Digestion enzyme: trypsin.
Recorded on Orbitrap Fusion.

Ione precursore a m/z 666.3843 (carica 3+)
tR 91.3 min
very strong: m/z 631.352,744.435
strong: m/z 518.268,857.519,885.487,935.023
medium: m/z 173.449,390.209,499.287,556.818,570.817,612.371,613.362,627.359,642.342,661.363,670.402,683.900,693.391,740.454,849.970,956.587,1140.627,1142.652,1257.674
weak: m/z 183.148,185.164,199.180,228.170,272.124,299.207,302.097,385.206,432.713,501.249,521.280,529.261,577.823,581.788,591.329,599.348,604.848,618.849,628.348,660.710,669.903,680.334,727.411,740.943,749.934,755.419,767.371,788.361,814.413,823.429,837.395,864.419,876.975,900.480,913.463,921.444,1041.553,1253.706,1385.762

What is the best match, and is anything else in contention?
{"KVAAELKDGEVLLLQNTR": "99%"}

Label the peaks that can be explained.
b2 = 228.170, AAE internal = 272.124, b3 = 299.207, DGE internal = 302.097, AAEL internal = 385.206, y3 = 390.209, b5 = 499.287, y4 = 518.268, b10(2+) = 521.280, b11(2+) = 570.817, b6 = 612.371, b12-NH3(2+) = 618.849, b12(2+) = 627.359, y5 = 631.352, prec-NH3(3+) = 660.710, b13(2+) = 683.900, y12(2+) = 693.391, y6-NH3 = 727.411, y6 = 744.435, y13(2+) = 749.934, y15(2+) = 849.970, y7 = 857.519, y16-NH3(2+) = 876.975, y16(2+) = 885.487, y17(2+) = 935.023, y8 = 956.587, b10 = 1041.553, b11 = 1140.627, y10 = 1142.652, b12 = 1253.706, y11 = 1257.674, y12 = 1385.762

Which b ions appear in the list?
b2, b3, b5, b6, b10, b11, b12 and b13.

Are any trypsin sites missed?
Missed cleavage count: 2; located after K1 and K7.

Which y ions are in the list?
y3, y4, y5, y6, y7, y8, y10, y11, y12, y13, y15, y16 and y17.